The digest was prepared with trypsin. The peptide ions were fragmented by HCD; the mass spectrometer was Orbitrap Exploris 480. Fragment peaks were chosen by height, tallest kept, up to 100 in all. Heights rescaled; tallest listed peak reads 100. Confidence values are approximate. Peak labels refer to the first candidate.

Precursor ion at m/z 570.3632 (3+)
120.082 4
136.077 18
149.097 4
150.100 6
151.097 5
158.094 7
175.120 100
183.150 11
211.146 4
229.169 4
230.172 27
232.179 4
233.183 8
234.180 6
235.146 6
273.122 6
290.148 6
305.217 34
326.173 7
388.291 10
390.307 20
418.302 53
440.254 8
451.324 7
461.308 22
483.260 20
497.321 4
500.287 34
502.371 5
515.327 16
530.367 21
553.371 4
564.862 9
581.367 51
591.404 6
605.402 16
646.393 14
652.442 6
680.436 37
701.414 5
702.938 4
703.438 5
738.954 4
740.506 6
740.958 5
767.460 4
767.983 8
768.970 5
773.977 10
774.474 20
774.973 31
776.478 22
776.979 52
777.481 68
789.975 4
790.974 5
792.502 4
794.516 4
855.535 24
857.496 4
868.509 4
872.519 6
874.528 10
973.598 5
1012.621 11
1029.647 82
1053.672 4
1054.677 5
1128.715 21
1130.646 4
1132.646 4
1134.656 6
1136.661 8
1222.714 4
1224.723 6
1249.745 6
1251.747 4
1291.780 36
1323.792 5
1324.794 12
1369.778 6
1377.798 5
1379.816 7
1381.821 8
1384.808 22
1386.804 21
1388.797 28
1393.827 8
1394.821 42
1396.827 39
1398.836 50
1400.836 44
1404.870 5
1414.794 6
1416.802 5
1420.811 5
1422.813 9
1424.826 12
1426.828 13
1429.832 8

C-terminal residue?
Arginine, R.

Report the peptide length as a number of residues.
Peptide length = 9 residues.

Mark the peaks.
175.12,y_1 +R
290.15,y_2 +D
500.29,y_4 +PL
1029.65,y_6 +PK[TMTpro]
515.33,y_6^2+
1128.72,y_7 +V
564.86,y_7^2+
1291.78,y_8 +Y
646.39,y_8^2+
418.30,b_1 +[TMTpro]-I
581.37,b_2 +Y
680.44,b_3 +V
605.40,b_5^2+ +PK[TMTpro]
767.98,b_8^2+ +PLD
158.09,y_1-17
273.12,y_2-17
483.26,y_4-17
1012.62,y_6-17
390.31,a_1
553.37,a_2
652.44,a_3
183.15,int(PL-28)
211.15,int(PL)
326.17,int(PLD)
502.37,int(PK[TMTpro]-28)
530.37,int(PK[TMTpro])
740.51,int(PK[TMTpro]PL)
792.50,int(YVPK[TMTpro])
855.54,int(PK[TMTpro]PLD)
136.08,imm Y
305.22,cleaved tag

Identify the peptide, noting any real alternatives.
[TMTpro]-IYVPK[TMTpro]PLDR, confident, 99%

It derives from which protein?
Protein O-glucosyltransferase 3 (Poglut3, G5E897), residues 82 to 90.

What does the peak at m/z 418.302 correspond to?
The ion b_1 accounts for m/z 418.302: the first residue (I), charge 1+.

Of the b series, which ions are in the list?
b1, b2, b3, b5 and b8.

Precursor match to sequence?
Using the theoretical m/z of 570.3584, one obtains an error of +8.5 ppm.